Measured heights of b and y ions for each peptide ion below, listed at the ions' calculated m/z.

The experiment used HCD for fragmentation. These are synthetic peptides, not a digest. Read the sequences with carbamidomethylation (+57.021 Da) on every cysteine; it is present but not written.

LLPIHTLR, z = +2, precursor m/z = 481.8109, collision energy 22
227.18:80 (b2) | 263.66:20 (y4^2) | 368.73:1000 (y6^2) | 425.27:30 (y7^2) | 526.31:40 (y4) | 639.39:10 (y5) | 736.45:240 (y6)

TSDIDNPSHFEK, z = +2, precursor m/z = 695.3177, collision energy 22
147.11:250 (y1) | 189.09:230 (b2) | 276.16:180 (y2) | 304.11:710 (b3) | 417.20:280 (b4) | 423.22:300 (y3) | 429.71:30 (y7^2) | 487.22:30 (y8^2) | 532.22:410 (b5) | 543.76:360 (y9^2)
560.28:180 (y4) | 601.28:860 (y10^2) | 622.26:90 (b11^2) | 644.79:360 (y11^2) | 646.27:280 (b6) | 647.31:100 (y5) | 744.37:1000 (y6) | 830.35:30 (b8) | 858.41:570 (y7) | 967.41:170 (b9)
973.44:990 (y8) | 1086.52:250 (y9) | 1114.48:140 (b10) | 1201.55:240 (y10) | 1243.52:220 (b11)

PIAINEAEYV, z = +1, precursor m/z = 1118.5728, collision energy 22
211.14:20 (b2) | 282.18:140 (b3) | 395.27:180 (b4) | 410.19:10 (y3) | 481.23:10 (y4) | 509.31:170 (b5) | 610.27:10 (y5) | 638.35:400 (b6) | 709.39:460 (b7) | 724.31:150 (y6)
837.40:80 (y7) | 838.43:1000 (b8) | 908.44:70 (y8) | 1001.49:940 (b9)

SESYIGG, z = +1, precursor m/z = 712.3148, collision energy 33
133.06:12 (y2) | 217.08:819 (b2) | 246.14:181 (y3) | 304.11:1000 (b3) | 467.18:301 (b4) | 580.26:72 (b5)

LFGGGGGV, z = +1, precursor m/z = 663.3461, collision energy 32
118.09:140 (y1) | 175.11:330 (y2) | 232.13:390 (y3) | 261.16:350 (b2) | 289.15:340 (y4) | 318.18:170 (b3) | 346.17:310 (y5) | 375.20:110 (b4) | 403.19:1000 (y6) | 432.22:90 (b5)
489.25:100 (b6) | 546.27:130 (b7) | 550.26:460 (y7)

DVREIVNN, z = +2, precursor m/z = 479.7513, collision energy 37
133.06:680 (y1) | 215.10:110 (b2) | 247.10:210 (y2) | 371.20:90 (b3) | 500.25:790 (b4) | 613.33:1000 (b5) | 712.40:370 (b6) | 826.44:240 (b7)

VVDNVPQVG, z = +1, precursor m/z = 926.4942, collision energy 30
199.14:60 (b2) | 314.17:60 (b3) | 400.22:1000 (y4) | 428.21:340 (b4) | 499.29:150 (y5) | 527.28:230 (b5) | 752.39:50 (b7) | 827.43:150 (y8)

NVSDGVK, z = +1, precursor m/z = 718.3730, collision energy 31
147.11:290 (y1) | 214.12:220 (b2) | 246.18:80 (y2) | 301.15:40 (b3) | 303.20:1000 (y3) | 416.18:60 (b4) | 418.23:290 (y4) | 473.20:410 (b5) | 505.26:840 (y5) | 572.27:440 (b6)
604.33:130 (y6)